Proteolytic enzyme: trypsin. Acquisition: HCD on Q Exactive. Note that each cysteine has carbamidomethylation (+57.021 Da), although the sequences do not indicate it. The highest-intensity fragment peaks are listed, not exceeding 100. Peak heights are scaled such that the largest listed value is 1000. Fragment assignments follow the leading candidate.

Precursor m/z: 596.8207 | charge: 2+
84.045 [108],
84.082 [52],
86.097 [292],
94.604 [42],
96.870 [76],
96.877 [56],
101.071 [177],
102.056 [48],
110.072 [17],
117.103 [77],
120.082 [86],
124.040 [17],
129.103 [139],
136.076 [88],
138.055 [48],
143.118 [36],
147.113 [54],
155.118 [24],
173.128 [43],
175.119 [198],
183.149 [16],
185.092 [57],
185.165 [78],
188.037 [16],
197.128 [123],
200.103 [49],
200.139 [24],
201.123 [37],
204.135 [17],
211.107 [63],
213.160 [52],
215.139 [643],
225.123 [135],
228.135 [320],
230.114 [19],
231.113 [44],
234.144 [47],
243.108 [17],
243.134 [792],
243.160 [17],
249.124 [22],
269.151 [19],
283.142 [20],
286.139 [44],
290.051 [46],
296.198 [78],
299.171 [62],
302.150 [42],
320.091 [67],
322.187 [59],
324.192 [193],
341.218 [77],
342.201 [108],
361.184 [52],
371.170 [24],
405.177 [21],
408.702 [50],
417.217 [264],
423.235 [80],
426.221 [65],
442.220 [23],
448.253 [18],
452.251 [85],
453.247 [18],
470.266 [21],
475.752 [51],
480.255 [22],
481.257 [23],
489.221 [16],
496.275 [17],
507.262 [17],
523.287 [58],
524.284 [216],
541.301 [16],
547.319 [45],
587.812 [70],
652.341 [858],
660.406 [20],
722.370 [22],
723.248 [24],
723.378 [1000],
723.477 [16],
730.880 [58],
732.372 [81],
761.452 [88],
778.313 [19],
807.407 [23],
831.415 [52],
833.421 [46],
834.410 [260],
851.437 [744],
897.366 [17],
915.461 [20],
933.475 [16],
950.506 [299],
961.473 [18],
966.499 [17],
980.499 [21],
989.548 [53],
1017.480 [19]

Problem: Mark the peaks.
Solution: 175.119: y1 +R | 322.187: y2 +F | 423.235: y3 +T | 524.284: y4 +T | 652.341: y6 +GA | 723.378: y7 +A | 851.437: y8 +Q | 426.221: y8^2 | 950.506: y9 +V | 475.752: y9^2 | 243.134: b2 +EL | 342.201: b3 +V | 470.266: b4 +Q | 541.301: b5 +A | 833.421: y8-H2O | 834.410: y8-NH3 | 417.217: y8-H2O^2 | 933.475: y9-NH3 | 225.123: b2-H2O | 324.192: b3-H2O | 452.251: b4-H2O | 523.287: b5-H2O | 102.056: a1 | 215.139: a2 | 587.812: parent-H2O^2 | 185.165: int. LV-CO | 200.103: int. QA | 200.139: int. VQ-CO | 213.160: int. LV | 228.135: int. VQ | 230.114: int. GAT | 231.113: int. TF-H2O | 249.124: int. TF | 299.171: int. VQA | 341.218: int. LVQ | 84.045: immonium E-H2O | 86.097: immonium L/I | 101.071: immonium Q | 120.082: immonium F

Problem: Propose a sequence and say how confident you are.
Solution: ELVQAGATTFR
Assignment confidence: secure

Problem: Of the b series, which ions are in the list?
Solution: b2, b3, b4 and b5.